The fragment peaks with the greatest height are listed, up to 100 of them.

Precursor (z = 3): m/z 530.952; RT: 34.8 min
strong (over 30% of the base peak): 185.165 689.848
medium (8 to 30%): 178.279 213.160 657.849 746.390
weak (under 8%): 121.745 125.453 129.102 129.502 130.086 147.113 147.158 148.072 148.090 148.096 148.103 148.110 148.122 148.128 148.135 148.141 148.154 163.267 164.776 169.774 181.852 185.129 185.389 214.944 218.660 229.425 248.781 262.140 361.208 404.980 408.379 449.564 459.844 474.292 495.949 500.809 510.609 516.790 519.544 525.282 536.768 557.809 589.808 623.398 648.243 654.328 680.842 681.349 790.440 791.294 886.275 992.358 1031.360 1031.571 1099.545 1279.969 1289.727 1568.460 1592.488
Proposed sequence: VIAEM[Oxidation]GGKDTVLVDK, probability 0.99
Mods: oxidation on M5 | Calculated mass: 1589.8335 Da | Bonds covered: 9 of 14 | Protein's organism: Bacillus subtilis | Order not shown by the fragments: G6-V11
Ions assigned: 129.102 -> y1-H2O, 130.086 -> y1-NH3, 147.113 -> y1, 185.129 -> internal-IA, 185.165 -> a2, 213.160 -> b2, 262.140 -> y2, 361.208 -> y3, 474.292 -> y4, 557.809 -> y11-CH4SO^2+, 589.808 -> y11^2+, 654.328 -> y12^2+, 657.849 -> y13-CH4SO^2+, 680.842 -> y13-H2O^2+, 681.349 -> y13-H2O^2+ 13C, 689.848 -> y13^2+, 746.390 -> y14^2+, 1031.571 -> y10, 1099.545 -> b11-H2O

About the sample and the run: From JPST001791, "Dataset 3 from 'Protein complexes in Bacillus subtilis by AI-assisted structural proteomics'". Material from Bacillus subtilis subsp. subtilis str. 168 was analysed. The sample: strain: 168; material: cells, soluble proteome; treatment: in-cell crosslinking with DSSO; extract: crosslinked peptides enriched by cation exchange and size exclusion chromatography. Enzyme used for proteolysis: trypsin. Instrument | Orbitrap Fusion Lumos.